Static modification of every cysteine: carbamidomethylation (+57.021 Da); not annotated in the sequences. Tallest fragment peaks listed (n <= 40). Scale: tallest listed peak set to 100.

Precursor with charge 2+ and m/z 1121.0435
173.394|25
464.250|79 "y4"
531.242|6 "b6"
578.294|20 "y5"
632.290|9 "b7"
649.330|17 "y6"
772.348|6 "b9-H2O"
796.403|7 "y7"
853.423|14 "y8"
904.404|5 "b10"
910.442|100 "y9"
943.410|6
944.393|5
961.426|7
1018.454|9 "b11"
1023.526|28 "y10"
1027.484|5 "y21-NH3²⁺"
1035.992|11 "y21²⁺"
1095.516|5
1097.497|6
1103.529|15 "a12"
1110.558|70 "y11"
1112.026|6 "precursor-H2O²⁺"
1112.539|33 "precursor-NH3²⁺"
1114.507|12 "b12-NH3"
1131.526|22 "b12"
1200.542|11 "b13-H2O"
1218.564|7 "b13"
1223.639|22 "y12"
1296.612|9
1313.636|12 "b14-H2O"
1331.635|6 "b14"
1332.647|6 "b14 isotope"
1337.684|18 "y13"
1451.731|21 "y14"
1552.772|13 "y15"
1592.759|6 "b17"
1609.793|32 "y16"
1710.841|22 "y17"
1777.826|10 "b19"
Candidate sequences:
1) AVSGSETGTNNLSIGGFANPGYK: 0.99
Modified residues: none; Elemental formula: C96H149N27O35; Calculated mass: 2240.0709 Da; Precursor error: +0.7 ppm; Bonds covered: 15 of 22; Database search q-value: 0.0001; Protein: Flagellar hook protein FlgE (flgE, A0A0D8FTH9); Species: Ferrimicrobium acidiphilum; Measured neutral mass: 2240.072 Da

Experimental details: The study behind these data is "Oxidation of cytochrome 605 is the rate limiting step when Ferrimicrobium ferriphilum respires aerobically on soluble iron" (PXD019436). The sample was taken from Ferrimicrobium acidiphilum DSM 19497. The sample: run type: fraction series; strain: DSM 19497; material: cells; fraction: basic reverse phase fraction 10. Proteolysis was carried out with trypsin. Run on Orbitrap Fusion, fragmented with HCD.